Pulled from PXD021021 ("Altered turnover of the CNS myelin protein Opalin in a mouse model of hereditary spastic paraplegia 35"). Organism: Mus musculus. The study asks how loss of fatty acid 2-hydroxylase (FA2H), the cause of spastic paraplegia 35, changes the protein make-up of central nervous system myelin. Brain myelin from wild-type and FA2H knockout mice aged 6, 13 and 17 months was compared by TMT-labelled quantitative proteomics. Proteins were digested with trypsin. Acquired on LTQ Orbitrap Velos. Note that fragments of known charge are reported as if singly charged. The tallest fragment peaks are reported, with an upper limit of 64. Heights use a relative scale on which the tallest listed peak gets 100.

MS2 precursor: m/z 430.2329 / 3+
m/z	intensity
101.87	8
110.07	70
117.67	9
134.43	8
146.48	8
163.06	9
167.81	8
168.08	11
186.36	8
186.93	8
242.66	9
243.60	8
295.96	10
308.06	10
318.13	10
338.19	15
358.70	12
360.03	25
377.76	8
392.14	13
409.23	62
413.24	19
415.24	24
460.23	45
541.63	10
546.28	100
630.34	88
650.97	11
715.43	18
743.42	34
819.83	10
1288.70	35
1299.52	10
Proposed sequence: (tmt)-DDLGLHAYR 99%
Mods: a TMT 6/10/11-plex tag on the N-terminus
Molecular formula: C54[13C]4H90N15[15N]O17
Monoisotopic mass: 1287.6774 Da
Precursor error: -0.4 ppm
Share of listed intensity explained: 69%
Protein match: Protein sprouty homolog 2 (Spry2, Q9QXV8)
Labelled peaks:
101.87	8	unknown
110.07	70	immonium H
117.67	9	unknown
134.43	8	unknown
146.48	8	unknown
163.06	9	unknown
167.81	8	unknown
168.08	11	unknown
186.36	8	unknown
186.93	8	unknown
242.66	9	unknown
243.60	8	unknown
295.96	10	unknown
308.06	10	unknown
318.13	10	unknown
338.19	15	y2
358.70	12	y6^2
360.03	25	unknown
377.76	8	unknown
392.14	13	unknown
409.23	62	y3
413.24	19	unknown
415.24	24	y7^2
460.23	45	b2
541.63	10	unknown
546.28	100	y4
630.34	88	b4
650.97	11	unknown
715.43	18	a5
743.42	34	b5
819.83	10	unknown
1288.70	35	prec
1299.52	10	unknown